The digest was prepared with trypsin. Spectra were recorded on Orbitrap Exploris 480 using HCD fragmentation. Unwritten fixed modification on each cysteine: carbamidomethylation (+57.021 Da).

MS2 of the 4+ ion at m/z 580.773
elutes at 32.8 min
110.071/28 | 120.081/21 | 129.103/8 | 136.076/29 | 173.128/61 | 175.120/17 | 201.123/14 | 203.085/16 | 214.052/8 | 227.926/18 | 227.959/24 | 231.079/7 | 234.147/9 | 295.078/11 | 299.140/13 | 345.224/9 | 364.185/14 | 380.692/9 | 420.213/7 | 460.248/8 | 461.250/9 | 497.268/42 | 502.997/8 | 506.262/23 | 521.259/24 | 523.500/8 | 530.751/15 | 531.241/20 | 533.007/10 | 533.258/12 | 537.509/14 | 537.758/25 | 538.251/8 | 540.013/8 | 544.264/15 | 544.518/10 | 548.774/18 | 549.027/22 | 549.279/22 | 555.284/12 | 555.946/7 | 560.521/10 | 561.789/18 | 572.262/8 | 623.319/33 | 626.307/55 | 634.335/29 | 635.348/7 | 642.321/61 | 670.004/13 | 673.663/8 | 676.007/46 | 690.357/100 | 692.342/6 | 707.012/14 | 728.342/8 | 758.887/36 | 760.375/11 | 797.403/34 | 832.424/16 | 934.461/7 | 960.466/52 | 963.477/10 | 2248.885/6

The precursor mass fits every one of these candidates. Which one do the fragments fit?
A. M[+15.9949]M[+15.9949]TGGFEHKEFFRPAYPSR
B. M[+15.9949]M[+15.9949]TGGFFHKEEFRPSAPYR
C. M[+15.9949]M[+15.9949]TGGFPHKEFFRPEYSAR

It's B: M[+15.9949]M[+15.9949]TGGFFHKEEFRPSAPYR. Count of matched b and y ions: 10 for A, 13 for B and 8 for C.

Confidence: 99%
Fragment assignments: 110.071 imm H, 120.081 imm F, 136.076 imm Y, 175.120 y1, 231.079 b2-CH4SO, 295.078 b2, 497.268 y8 2+, 555.284 y13 3+, 561.789 y9 2+, 623.319 y15 3+, 626.307 y10 2+, 642.321 y16 3+, 676.007 y17 3+, 690.357 y6, 758.887 y12 2+, 832.424 y13 2+, 934.461 y15 2+